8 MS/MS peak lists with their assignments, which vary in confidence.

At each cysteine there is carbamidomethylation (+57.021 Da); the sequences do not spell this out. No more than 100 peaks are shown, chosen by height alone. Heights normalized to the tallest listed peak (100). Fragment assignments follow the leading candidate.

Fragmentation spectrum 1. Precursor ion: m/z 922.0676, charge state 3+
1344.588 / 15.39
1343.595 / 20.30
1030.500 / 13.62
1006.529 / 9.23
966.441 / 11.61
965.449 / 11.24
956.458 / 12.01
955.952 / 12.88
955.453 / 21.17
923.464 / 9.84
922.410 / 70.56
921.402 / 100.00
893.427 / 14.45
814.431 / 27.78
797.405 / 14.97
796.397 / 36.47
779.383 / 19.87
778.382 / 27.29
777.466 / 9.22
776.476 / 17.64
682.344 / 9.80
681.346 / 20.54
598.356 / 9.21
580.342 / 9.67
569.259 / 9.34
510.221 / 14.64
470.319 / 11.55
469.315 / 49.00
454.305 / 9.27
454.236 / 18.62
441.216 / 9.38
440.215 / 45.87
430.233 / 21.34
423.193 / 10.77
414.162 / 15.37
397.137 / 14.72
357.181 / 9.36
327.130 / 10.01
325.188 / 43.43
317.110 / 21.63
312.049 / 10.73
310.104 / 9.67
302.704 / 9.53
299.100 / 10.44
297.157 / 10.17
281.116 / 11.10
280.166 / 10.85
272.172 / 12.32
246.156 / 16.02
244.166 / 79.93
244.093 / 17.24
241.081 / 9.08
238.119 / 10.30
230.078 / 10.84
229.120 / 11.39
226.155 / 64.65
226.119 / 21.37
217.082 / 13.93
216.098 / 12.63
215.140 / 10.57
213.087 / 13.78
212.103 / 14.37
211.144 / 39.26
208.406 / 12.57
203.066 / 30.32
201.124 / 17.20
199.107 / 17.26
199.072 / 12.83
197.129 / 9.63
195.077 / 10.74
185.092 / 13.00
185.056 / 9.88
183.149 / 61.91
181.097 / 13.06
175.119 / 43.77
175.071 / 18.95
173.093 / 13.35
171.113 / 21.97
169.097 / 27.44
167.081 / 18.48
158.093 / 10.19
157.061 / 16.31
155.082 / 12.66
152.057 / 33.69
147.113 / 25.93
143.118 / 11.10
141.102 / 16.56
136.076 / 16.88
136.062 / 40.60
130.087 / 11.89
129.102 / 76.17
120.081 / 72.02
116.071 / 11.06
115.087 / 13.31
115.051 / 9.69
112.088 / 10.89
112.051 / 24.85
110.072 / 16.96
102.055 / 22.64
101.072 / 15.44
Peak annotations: 147.113 [y1 +K], 244.166 [y2 +P], 469.315 [y4 +PK], 598.356 [y5 +E], 814.431 [y7 +SE], 1030.500 [y9 +SE], 203.066 [b2 +SD], 317.110 [b3 +N], 414.162 [b4 +P], 966.441 [b9], 129.102 [y1-H2O], 130.087 [y1-NH3], 226.155 [y2-H2O], 580.342 [y5-H2O], 1343.595 [y12-H3PO4], 955.453 [y17-H3PO4^2+], 185.056 [b2-H2O], 299.100 [b3-H2O], 397.137 [b4-NH3], 510.221 [b5-NH3], 175.071 [a2], 325.188 [int(NPL)], 327.130 [int(DNP)], 440.215 [int(DNPL)], 102.055 [imm. E], 441.216 [int(DNPL) isotope], 470.319 [y4 isotope], 955.952 [y17-H3PO4^2+ isotope], 956.458 [y17-H3PO4^2+ 2nd isotope], 1344.588 [y12-H3PO4 isotope]
Sequence: SDNPLNDPLNEIES(+79.97)DSESEEPKPK via the M+1 peak
Assignment confidence: strong, 90%
Other possibilities: SDNPLNDPLNEIESDS(+79.97)ESEEPKPK via the M+1 peak (very weak, 5%)
Too few site-determining ions to place the modification firmly.
Calculated mass: 2762.1808 Da
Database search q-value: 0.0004
Organism: Neurospora crassa

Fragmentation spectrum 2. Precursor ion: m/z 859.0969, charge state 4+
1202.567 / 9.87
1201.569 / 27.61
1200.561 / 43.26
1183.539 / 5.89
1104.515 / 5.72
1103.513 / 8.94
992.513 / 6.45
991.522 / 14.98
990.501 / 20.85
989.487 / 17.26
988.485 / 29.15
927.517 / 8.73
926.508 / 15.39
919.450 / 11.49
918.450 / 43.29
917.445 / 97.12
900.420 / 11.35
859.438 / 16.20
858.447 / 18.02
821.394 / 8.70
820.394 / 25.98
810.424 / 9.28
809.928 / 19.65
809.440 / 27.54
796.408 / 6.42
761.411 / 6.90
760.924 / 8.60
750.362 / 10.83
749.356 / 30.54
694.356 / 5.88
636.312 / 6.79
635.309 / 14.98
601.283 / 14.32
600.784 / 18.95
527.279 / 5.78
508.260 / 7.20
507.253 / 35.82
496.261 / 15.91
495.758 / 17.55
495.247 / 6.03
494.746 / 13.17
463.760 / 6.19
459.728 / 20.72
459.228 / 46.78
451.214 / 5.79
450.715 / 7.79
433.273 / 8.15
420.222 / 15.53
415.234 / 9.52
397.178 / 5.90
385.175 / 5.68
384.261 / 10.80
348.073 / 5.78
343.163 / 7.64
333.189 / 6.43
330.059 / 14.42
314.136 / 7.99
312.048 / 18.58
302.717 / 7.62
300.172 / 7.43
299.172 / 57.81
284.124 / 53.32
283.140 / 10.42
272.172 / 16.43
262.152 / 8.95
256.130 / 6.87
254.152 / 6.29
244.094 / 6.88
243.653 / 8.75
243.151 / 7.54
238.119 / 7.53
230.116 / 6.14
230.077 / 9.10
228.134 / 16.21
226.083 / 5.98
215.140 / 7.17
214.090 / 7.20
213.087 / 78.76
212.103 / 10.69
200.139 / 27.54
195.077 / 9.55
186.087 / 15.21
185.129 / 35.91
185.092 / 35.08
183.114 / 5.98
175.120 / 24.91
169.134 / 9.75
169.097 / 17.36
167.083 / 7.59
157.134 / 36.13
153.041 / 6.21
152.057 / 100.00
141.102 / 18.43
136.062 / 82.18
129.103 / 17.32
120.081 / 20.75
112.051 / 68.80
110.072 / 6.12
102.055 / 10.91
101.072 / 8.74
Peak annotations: 175.120 [y1 +R], 262.152 [y2 +S], 333.189 [y3 +A], 420.222 [y4 +S], 507.253 [y5 +S], 635.309 [y6 +Q], 749.356 [y7 +N], 820.394 [y8 +A], 917.445 [y9 +P], 459.228 [y9^2+], 988.485 [y10 +A], 494.746 [y10^2+], 1103.513 [y11 +D], 1200.561 [y12 +P], 600.784 [y12^2+], 185.129 [b2 +IA], 299.172 [b3 +N], 527.279 [b5 +LD], 900.420 [y9-NH3], 450.715 [y9-NH3^2+], 1183.539 [y12-NH3], 157.134 [a2], 283.140 [int(PAN)], 284.124 [int(PDA)], 314.136 [int(TPD)], 343.163 [int(NLD)], 385.175 [int(TPDA)], 101.072 [imm. Q], 102.055 [imm. E], 110.072 [imm. H], 300.172 [b3 isotope], 451.214 [y9-NH3^2+ isotope], 459.728 [y9^2+ isotope], 495.247 [y10^2+ isotope], 508.260 [y5 isotope], 601.283 [y12^2+ isotope], 636.312 [y6 isotope], 750.362 [y7 isotope], 821.394 [y8 isotope], 918.450 [y9 isotope], 919.450 [y9 2nd isotope], 989.487 [y10 isotope], 1104.515 [y11 isotope], 1201.569 [y12 isotope], 1202.567 [y12 2nd isotope]
Sequence: IANLDDDDS(+79.97)VHS(+79.97)TENDQTTPDAPANQSSASR via the M+2 peak
Assignment confidence: very weak, 30%
Other possibilities: IANLDDDDS(+79.97)VHST(+79.97)ENDQTTPDAPANQSSASR via the M+2 peak (very weak, 15%); IANLDDDDSVHS(+79.97)T(+79.97)ENDQTTPDAPANQSSASR via the M+2 peak (very weak, 15%); IANLDDDDS(+79.97)VHSTENDQTT(+79.97)PDAPANQSSASR via the M+2 peak (very weak, 10%)
Too few site-determining ions to place the modification firmly.

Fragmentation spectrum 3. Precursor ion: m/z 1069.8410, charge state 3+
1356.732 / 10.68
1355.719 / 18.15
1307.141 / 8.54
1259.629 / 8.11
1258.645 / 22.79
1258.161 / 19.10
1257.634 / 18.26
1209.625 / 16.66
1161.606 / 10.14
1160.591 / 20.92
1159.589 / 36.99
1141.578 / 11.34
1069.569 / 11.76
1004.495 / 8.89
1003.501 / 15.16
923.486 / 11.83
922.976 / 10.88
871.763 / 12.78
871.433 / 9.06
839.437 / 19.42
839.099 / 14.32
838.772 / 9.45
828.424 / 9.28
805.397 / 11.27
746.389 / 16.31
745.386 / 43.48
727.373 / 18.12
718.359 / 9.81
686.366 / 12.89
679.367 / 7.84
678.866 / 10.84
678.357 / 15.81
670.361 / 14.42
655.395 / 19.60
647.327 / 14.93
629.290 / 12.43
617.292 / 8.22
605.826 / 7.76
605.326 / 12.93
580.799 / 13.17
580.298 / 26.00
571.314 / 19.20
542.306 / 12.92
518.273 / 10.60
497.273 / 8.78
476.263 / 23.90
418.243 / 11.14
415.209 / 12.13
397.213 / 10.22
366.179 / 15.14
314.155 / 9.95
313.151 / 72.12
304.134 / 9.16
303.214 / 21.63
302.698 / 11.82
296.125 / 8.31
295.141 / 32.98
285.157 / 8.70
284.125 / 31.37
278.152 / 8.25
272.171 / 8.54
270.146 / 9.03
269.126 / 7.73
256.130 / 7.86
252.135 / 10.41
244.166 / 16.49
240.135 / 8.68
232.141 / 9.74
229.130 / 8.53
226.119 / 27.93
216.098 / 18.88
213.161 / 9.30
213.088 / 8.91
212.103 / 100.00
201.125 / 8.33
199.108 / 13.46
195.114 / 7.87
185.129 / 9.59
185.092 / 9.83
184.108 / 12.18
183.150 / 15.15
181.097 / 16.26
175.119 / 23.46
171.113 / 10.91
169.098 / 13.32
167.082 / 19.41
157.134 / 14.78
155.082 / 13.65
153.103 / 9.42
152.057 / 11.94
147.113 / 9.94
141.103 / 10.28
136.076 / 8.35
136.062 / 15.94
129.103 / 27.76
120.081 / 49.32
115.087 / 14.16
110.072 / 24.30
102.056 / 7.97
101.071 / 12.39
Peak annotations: 147.113 [y1 +K], 303.214 [y2 +R], 418.243 [y3 +D], 745.386 [y6 +PTE], 629.290 [y10^2+], 185.129 [b2 +LA], 497.273 [b5 +PNT], 129.103 [y1-H2O], 727.373 [y6-H2O], 828.424 [y7-H3PO4], 1159.589 [y10-H3PO4], 580.298 [y10-H3PO4^2+], 157.134 [a2], 295.141 [int(PNT-H2O)], 313.151 [int(PNT)], 670.361 [int(PPSLFQ)], 101.071 [imm. Q], 102.056 [imm. E], 110.072 [imm. H], 120.081 [imm. F], 314.155 [int(PNT) isotope], 580.799 [y10-H3PO4^2+ isotope], 746.389 [y6 isotope], 1160.591 [y10-H3PO4 isotope]
Sequence: LAPNTPPSLFQPAPS(+79.97)HITPPHT(+79.97)PTEDRK via the M+1 peak
Assignment confidence: weak, 50%
Other possibilities: LAPNTPPSLFQPAPSHIT(+79.97)PPHT(+79.97)PTEDRK via the M+1 peak (very weak, 25%); LAPNTPPS(+79.97)LFQPAPSHITPPHT(+79.97)PTEDRK via the M+1 peak (very weak, 5%)
Too few site-determining ions to place the modification firmly.

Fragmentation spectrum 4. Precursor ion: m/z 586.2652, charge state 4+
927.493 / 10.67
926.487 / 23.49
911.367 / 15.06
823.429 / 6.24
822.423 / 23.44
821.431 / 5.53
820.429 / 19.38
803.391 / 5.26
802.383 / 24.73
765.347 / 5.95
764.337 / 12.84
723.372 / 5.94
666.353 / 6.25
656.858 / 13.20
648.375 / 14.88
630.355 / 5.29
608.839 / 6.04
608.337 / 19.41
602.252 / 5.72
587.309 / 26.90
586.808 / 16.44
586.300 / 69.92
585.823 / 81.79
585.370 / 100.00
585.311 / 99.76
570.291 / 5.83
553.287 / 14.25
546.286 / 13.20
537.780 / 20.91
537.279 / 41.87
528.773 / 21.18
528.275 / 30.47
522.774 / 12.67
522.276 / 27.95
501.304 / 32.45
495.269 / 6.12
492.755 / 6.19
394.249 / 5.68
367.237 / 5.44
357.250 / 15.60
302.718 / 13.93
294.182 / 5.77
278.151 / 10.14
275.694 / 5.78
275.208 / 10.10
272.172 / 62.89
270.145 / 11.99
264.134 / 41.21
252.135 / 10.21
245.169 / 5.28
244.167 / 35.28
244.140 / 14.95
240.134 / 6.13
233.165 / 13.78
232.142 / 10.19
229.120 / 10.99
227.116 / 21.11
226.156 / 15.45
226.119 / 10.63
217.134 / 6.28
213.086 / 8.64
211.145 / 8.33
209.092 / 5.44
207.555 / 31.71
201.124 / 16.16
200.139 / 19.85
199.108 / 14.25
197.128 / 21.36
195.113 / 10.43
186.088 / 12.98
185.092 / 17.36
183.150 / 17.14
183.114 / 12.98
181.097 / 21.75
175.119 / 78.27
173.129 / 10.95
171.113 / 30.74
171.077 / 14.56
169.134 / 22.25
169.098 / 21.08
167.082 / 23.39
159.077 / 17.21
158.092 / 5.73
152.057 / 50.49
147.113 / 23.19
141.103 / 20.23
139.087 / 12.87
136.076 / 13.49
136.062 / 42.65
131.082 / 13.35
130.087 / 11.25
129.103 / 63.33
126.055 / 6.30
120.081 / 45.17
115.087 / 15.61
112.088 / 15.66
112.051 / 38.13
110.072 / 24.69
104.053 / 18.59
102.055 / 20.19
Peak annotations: 147.113 [y1 +K], 275.208 [y2 +K], 501.304 [y4 +PE], 630.355 [y5 +E], 492.755 [y9^2+], 528.275 [y10^2+ +A], 200.139 [b2 +KA], 129.103 [y1-H2O], 130.087 [y1-NH3], 183.114 [b2-NH3], 911.367 [b17-H2O^2+], 102.055 [imm. E], 104.053 [imm. M], 528.773 [y10^2+ isotope]
Sequence: KATS(+79.97)EDVEMVDAPDAAEPEKK via the M+2 peak
Assignment confidence: weak, 40%
Other possibilities: KAT(+79.97)SEDVEMVDAPDAAEPEKK via the M+2 peak (very weak, 35%)
Too few site-determining ions to place the modification firmly.

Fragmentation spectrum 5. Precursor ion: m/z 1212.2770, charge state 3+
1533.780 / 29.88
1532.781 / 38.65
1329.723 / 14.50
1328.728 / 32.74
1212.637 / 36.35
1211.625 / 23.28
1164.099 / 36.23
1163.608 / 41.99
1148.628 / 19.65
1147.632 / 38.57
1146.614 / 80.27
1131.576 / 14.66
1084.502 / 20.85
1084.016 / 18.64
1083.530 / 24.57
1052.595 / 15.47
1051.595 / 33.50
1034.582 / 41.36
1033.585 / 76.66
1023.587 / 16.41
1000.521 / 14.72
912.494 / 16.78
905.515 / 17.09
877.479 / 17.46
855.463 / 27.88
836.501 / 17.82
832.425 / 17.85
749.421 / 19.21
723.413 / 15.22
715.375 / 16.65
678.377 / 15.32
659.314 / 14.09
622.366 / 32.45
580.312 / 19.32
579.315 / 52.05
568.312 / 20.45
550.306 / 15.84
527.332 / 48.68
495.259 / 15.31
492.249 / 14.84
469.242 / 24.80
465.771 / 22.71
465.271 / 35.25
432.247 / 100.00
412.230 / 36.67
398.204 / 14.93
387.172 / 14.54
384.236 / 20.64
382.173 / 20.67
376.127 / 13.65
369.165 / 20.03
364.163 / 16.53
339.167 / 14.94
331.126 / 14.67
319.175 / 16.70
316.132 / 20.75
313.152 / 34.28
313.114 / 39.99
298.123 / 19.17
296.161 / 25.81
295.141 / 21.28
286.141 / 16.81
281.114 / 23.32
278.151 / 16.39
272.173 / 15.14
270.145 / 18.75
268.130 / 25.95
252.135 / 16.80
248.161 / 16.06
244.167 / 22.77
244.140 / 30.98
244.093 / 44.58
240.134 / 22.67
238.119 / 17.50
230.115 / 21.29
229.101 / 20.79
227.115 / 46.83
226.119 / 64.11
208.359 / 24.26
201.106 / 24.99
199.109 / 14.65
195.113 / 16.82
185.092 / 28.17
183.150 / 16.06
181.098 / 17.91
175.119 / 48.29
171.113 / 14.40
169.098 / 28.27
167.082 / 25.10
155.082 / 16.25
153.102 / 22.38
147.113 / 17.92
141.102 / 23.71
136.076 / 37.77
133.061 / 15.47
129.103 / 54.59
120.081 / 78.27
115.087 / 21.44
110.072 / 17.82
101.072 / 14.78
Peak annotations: 147.113 [y1 +K], 248.161 [y2 +T], 432.247 [y4 +PS], 579.315 [y5 +F], 678.377 [y6 +V], 749.421 [y7 +A], 877.479 [y9 +GA], 1146.614 [y12 +PAT], 1532.781 [y16], 244.140 [b2 +SR], 412.230 [b4 +PA], 622.366 [b6 +PI], 723.413 [b7 +T], 836.501 [b8 +I], 1051.595 [b10 +SQ], 129.103 [y1-H2O], 227.115 [b2-NH3], 905.515 [b9-H2O], 1033.585 [b10-H2O], 1328.728 [b13-H3PO4], 384.236 [a4], 230.115 [int(ATG)], 240.134 [int(APA)], 252.135 [int(PAT-H2O)], 268.130 [int(PST-H2O)], 270.145 [int(PAT)], 286.141 [int(PST)], 295.141 [int(SQP-H2O)], 298.123 [int(PMS-H2O)], 313.152 [int(SQP)], 316.132 [int(PMS)], 376.127 [int(PPT(+79.97))], 387.172 [int(PMSA)], 398.204 [int(PATGA)], 469.242 [int(PATGAA)], 101.072 [imm. Q], 120.081 [imm. F], 136.076 [imm. Y], 1034.582 [b10-H2O isotope], 1052.595 [b10 isotope], 1329.723 [b13-H3PO4 isotope], 1533.780 [y16 isotope]
Sequence: SRPAPITISQPPT(+79.97)PQSSLYPMSAPATGAAVFPSTK via the M+1 peak
Assignment confidence: weak, 45%
Other possibilities: SRPAPITIS(+79.97)QPPTPQSSLYPMSAPATGAAVFPSTK via the M+1 peak (weak, 45%)
Too few site-determining ions to place the modification firmly.
Organism: Neurospora crassa

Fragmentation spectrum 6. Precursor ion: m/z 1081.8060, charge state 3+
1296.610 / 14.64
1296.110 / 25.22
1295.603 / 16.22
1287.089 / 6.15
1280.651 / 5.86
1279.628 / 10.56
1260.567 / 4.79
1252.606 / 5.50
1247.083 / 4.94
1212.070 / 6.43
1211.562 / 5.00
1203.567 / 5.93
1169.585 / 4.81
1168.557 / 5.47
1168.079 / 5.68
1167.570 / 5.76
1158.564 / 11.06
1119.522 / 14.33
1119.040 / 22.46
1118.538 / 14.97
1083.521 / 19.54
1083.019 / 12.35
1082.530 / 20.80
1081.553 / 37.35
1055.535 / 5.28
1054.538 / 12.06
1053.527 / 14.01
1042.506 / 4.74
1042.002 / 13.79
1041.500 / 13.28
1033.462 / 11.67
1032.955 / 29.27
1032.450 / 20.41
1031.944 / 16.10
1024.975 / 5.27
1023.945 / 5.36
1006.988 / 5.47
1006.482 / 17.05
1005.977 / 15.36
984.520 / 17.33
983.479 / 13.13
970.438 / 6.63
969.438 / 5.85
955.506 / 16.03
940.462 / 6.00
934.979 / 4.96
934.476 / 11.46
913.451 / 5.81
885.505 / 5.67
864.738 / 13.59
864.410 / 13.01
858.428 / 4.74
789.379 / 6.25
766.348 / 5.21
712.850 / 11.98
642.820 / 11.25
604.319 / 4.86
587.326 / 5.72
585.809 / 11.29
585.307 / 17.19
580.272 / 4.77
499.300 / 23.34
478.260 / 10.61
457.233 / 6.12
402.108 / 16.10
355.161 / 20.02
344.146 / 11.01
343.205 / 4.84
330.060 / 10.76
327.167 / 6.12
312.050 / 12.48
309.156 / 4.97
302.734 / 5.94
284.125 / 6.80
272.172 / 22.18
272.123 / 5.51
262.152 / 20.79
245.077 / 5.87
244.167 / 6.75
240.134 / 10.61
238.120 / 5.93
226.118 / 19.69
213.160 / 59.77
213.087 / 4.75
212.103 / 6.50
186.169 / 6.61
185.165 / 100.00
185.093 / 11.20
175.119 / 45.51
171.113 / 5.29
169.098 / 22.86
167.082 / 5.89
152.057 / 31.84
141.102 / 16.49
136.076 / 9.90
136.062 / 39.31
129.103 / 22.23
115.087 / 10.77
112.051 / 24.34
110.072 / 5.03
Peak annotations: 175.119 [y1 +R], 499.300 [y4 +PQV], 955.506 [y8], 478.260 [y8^2+], 585.307 [y10^2+ +VD], 642.820 [y11^2+ +D], 213.160 [b2 +IV], 457.233 [b4 +ED], 712.850 [y13-H3PO4^2+], 1005.977 [y19-H3PO4^2+], 1041.500 [y20-H3PO4^2+], 1260.567 [y24-H3PO4^2+], 864.410 [b9-H2O], 185.165 [a2], 226.118 [int(PAG)], 284.125 [int(DPA)], 344.146 [int(VED)], 355.161 [int(PAGE)], 186.169 [a2 isotope], 585.809 [y10^2+ isotope], 1006.482 [y19-H3PO4^2+ isotope], 1006.988 [y19-H3PO4^2+ 2nd isotope], 1042.002 [y20-H3PO4^2+ isotope], 1042.506 [y20-H3PO4^2+ 2nd isotope]
Sequence: IVEDPAGEAT(+79.97)AGETAVEGT(+79.97)DVDENGRPQVR via the M+1 peak
Assignment confidence: moderate, 80%
Other possibilities: IVEDPAGEAT(+79.97)AGET(+79.97)AVEGTDVDENGRPQVR via the M+1 peak (very weak, 5%)
Too few site-determining ions to place the modification firmly.
Organism: Neurospora crassa

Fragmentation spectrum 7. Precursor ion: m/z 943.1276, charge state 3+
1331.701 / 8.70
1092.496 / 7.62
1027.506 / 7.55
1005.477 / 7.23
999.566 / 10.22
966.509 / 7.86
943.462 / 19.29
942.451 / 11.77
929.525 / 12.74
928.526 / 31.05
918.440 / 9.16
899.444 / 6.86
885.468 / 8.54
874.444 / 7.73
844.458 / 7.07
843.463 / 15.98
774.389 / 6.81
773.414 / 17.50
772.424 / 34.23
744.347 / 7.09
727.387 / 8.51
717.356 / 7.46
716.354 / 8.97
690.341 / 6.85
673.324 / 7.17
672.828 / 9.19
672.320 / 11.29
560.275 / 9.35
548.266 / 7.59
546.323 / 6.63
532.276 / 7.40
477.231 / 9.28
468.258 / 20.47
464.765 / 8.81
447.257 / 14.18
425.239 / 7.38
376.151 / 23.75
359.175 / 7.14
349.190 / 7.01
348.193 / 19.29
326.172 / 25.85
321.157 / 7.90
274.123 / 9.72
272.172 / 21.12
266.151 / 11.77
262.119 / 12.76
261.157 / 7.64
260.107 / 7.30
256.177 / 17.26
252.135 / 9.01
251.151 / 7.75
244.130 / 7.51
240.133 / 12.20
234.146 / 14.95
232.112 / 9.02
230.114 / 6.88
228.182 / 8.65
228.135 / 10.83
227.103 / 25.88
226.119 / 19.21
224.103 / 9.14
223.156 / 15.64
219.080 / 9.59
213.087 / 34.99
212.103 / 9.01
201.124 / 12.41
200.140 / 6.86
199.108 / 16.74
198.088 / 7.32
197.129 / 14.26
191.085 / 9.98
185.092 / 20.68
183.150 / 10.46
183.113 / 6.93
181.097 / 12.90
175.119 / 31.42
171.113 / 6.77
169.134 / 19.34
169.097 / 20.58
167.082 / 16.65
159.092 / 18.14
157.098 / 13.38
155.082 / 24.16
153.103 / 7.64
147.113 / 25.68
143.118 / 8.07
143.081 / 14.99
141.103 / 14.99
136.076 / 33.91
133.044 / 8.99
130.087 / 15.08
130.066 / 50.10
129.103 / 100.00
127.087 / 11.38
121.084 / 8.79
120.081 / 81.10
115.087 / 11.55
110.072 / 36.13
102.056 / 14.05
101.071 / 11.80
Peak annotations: 147.113 [y1 +K], 261.157 [y2 +N], 348.193 [y3 +S], 447.257 [y4 +V], 546.323 [y5 +V], 772.424 [y7 +PE], 843.463 [y8 +A], 1331.701 [y12], 256.177 [b2 +RV], 468.258 [b4 +PD], 129.103 [y1-H2O], 130.087 [y1-NH3], 244.130 [y2-NH3], 120.081 [b2-NH3^2+], 226.119 [b4-NH3^2+], 966.509 [b8-H2O], 1027.506 [b18-H3PO4^2+], 228.182 [a2], 326.172 [int(PEV)], 376.151 [int(PDY)], 425.239 [int(PEVV)], 560.275 [int(PDYLA)], 102.056 [imm. E], 133.044 [imm. C(cam)], 136.076 [imm. Y], 159.092 [imm. W]
Sequence: RVPDKTWTLCGT(+79.97)PDYLAPEVVSNK via the M+1 peak
Assignment confidence: weak, 60%
Other possibilities: RVPDKTWT(+79.97)LCGTPDYLAPEVVSNK via the M+1 peak (very weak, 10%); RVPDKT(+79.97)WTLCGTPDYLAPEVVSNK via the M+1 peak (very weak, 10%); RVPDKTWTLCGTPDY(+79.97)LAPEVVSNK via the M+1 peak (very weak, 5%)
Too few site-determining ions to place the modification firmly.
Organism: Neurospora crassa

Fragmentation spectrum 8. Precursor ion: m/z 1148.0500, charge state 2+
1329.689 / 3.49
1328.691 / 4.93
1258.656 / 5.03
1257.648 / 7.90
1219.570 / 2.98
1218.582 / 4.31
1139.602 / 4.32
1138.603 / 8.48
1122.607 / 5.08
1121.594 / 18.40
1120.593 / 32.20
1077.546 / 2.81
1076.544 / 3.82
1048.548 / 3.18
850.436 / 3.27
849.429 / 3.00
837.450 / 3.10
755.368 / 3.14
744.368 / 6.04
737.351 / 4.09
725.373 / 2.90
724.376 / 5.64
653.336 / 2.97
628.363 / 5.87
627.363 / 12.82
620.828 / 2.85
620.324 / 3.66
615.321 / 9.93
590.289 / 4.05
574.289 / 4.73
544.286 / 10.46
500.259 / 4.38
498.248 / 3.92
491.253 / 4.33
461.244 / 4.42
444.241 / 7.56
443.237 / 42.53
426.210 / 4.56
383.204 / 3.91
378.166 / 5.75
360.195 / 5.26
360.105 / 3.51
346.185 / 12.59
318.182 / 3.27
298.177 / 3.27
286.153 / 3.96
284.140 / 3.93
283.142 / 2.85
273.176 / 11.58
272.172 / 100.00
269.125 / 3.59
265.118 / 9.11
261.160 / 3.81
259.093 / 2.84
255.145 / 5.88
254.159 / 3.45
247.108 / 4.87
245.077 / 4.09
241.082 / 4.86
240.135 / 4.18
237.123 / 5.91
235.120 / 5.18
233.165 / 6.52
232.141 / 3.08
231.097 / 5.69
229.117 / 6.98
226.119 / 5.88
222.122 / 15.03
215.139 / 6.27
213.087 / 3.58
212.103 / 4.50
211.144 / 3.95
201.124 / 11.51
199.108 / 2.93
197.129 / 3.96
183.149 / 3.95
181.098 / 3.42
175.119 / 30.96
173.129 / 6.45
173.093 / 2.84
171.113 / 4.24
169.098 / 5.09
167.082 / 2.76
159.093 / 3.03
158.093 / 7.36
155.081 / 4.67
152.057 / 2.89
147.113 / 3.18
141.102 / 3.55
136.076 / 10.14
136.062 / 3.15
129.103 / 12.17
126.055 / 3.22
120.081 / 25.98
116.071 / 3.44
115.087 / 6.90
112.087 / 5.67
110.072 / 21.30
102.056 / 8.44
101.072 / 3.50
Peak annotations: 175.119 [y1 +R], 272.172 [y2 +P], 1218.582 [y11], 265.118 [b2 +YT], 755.368 [b6], 1076.544 [b9 +LAH], 158.093 [y1-NH3], 255.145 [y2-NH3], 653.336 [y7-H3PO4], 724.376 [y8-H3PO4], 837.450 [y9-H3PO4], 1120.593 [y11-H3PO4], 1257.648 [y12-H3PO4], 1328.691 [y13-H3PO4], 247.108 [b2-H2O], 360.195 [b3-H2O], 461.244 [b4-H2O], 590.289 [b5-H2O], 737.351 [b6-H2O], 850.436 [b7-H2O], 237.123 [a2], 1048.548 [a9], 155.081 [int(GP)], 171.113 [int(PT-CO)], 181.098 [int(PT-H2O)], 197.129 [int(TI-H2O)], 199.108 [int(PT)], 213.087 [int(TE-H2O)], 215.139 [int(TI)], 231.097 [int(TE)], 233.165 [int(FL-CO)], 235.120 [int(HP)], 261.160 [int(FL)], 284.140 [int(PW)], 378.166 [int(TEF)], 491.253 [int(ITEF)], 102.056 [imm. E], 110.072 [imm. H], 112.087 [imm. R-NH3], 120.081 [imm. F], 136.076 [imm. Y], 159.093 [imm. W], 273.176 [y2 isotope], 725.373 [y8-H3PO4 isotope], 1077.546 [b9 isotope], 1121.594 [y11-H3PO4 isotope], 1122.607 [y11-H3PO4 2nd isotope], 1258.656 [y12-H3PO4 isotope], 1329.689 [y13-H3PO4 isotope]
Sequence: YTITEFLAHPWIAGS(+79.97)GPTPR via the M+1 peak
Assignment confidence: weak, 50%
Other possibilities: YTITEFLAHPWIAGSGPT(+79.97)PR via the M+1 peak (weak, 45%)
Too few site-determining ions to place the modification firmly.
Organism: Neurospora crassa

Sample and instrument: The sample was taken from Neurospora crassa. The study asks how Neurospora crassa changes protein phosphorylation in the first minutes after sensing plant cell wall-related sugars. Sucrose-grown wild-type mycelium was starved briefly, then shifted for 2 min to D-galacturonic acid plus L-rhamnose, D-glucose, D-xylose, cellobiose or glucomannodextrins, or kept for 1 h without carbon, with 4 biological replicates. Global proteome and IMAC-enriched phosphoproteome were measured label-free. Enzyme: trypsin. Measurements were performed with Q Exactive as the instrument.